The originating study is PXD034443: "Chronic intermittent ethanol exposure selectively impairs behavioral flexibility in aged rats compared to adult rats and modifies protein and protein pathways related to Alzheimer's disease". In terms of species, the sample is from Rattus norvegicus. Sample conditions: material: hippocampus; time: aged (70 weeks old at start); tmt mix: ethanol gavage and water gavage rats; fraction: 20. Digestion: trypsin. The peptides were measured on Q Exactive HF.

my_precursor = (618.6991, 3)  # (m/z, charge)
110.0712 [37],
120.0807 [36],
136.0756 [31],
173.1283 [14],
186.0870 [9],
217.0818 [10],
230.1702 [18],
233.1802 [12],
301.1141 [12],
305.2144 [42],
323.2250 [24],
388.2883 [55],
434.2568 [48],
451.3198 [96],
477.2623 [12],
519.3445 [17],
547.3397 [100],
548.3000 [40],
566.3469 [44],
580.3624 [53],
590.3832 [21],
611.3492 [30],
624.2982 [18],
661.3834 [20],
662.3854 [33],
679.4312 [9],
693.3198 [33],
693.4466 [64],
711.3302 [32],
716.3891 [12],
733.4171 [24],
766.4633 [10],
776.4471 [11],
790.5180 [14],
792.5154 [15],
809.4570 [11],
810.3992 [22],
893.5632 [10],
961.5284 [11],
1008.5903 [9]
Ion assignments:
186.0870 → b2
301.1141 → b3
305.2144 → whole tag
451.3198 → y1
580.3624 → y2
693.4466 → y3
716.3891 → b4-NH3
733.4171 → b4
776.4471 → internal-DK[+304.2071]LD
792.5154 → y4
893.5632 → y5
961.5284 → b6
1008.5903 → y6
Putative peptide: ANDK[+304.2071]LDTVLEK[+304.2071] - secure
Calculated monoisotopic mass: 1853.0755 Da; Matched intensity: 33%; Cleavages seen: 9 of 10; Protein match: Microtubule-associated protein 2 (Map2, P15146); Residues: 959-969; Measured neutral mass: 1853.075 Da; Stretches of unproven order: A1-N2